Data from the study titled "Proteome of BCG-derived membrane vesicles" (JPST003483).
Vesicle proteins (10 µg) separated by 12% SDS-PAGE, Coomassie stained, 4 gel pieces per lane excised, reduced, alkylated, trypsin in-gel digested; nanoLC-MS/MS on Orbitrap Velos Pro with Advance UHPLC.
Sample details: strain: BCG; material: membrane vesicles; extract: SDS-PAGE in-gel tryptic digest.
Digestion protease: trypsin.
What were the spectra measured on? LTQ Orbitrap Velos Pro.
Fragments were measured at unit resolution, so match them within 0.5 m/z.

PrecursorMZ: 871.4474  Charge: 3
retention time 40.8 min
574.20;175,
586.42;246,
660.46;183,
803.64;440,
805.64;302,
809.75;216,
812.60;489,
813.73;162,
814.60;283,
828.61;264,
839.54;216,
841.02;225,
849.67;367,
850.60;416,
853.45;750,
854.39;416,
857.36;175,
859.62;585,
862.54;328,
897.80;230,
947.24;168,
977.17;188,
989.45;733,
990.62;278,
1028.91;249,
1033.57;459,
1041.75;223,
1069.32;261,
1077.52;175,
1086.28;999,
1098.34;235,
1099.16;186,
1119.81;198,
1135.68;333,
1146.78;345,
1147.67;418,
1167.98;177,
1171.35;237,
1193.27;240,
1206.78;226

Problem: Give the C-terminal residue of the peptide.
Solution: Lysine [K].

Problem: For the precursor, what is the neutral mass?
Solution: 2611.320 Da; that is (m/z − 1.00728) times 3.

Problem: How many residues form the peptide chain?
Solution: Peptide length = 26 residues.

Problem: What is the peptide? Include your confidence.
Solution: {"EAAAVDYVLAHAGAGNIDDVLATIDK": "high"}

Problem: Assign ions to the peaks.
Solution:
660.46 → y6
989.45 → y9
805.64 → y16²⁺
841.02 → y17²⁺
897.80 → y18²⁺
947.24 → y19²⁺
1028.91 → y20²⁺
1086.28 → y21²⁺
1135.68 → y22²⁺
1171.35 → y23²⁺
1206.78 → y24²⁺
828.61 → y25³⁺
812.60 → b17²⁺
977.17 → b20²⁺
1033.57 → b21²⁺
1069.32 → b22²⁺
1119.81 → b23²⁺
857.36 → y8-NH3
803.64 → b17-H2O²⁺
990.62 → y9+i